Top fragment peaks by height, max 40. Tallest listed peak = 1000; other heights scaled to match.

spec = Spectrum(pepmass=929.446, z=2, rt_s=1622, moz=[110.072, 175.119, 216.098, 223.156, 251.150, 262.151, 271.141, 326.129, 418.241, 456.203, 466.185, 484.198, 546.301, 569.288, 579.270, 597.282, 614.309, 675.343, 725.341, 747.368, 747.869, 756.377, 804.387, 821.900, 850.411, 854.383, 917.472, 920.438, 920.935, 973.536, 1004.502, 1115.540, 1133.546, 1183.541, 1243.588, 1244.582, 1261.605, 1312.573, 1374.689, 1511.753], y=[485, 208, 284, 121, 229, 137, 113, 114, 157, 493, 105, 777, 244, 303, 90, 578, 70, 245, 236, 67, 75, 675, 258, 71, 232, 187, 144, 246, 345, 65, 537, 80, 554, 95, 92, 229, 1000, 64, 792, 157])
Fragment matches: imm. H (110.072); y1 (175.119); b3 (216.098); internal-HL-CO (223.156); internal-HL (251.150); y2 (262.151); internal-GMH (326.129); y4 (418.241); a5 (456.203); b5-H2O (466.185); b5 (484.198); y5 (546.301); a6 (569.288); b6-H2O (579.270); b6 (597.282); y6 (675.343); b7 (725.341); y13-H2O++ (747.368); y13-NH3++ (747.869); y13++ (756.377); y7 (804.387); y14++ (821.900); y15++ (850.411); b8 (854.383); y8 (917.472); precursor-H2O++ (920.438); precursor-NH3++ (920.935); y9 (1004.502); y10-H2O (1115.540); y10 (1133.546); b11 (1183.541); y11-H2O (1243.588); y11-NH3 (1244.582); y11 (1261.605); y12 (1374.689); y13 (1511.753)
Best match: SAGMHLQESLEEQGVSR (99%)
Mods: none
Chemical formula: C75H124N24O29S
Calculated mass: 1856.8687 Da
Share of listed intensity explained: 97%
Bonds covered: 14 of 16
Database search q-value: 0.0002
Order not fixed by the main ion series: S1-A2, G14-V15

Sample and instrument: The proteins were cleaved with trypsin. The measurements were made on Q Exactive.